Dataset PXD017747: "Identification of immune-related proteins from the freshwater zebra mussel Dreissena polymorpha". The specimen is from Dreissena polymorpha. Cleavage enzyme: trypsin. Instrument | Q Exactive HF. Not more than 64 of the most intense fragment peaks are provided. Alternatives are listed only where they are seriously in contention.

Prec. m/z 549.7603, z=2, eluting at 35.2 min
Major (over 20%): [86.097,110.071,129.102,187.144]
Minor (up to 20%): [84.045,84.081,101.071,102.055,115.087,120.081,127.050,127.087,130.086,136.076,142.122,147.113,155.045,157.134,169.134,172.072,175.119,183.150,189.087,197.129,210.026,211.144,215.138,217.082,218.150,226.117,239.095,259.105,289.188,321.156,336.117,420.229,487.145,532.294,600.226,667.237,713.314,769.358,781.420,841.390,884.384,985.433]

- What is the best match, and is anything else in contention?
  ITDGYEMAAK (99%)

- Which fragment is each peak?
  {"y1": 147.113, "y2": 218.150, "y3": 289.188, "y4": 420.229, "y7": 769.358, "y8": 884.384, "y9": 985.433, "b2": 215.138, "y1-H2O": 129.102, "y1-NH3": 130.086, "b2-H2O": 197.129, "a2": 187.144, "int. TD-CO": 189.087, "int. TD": 217.082, "int. DGY": 336.117, "imm. E-H2O": 84.045, "imm. K-NH3": 84.081, "imm. L/I": 86.097, "imm. E": 102.055, "imm. Y": 136.076}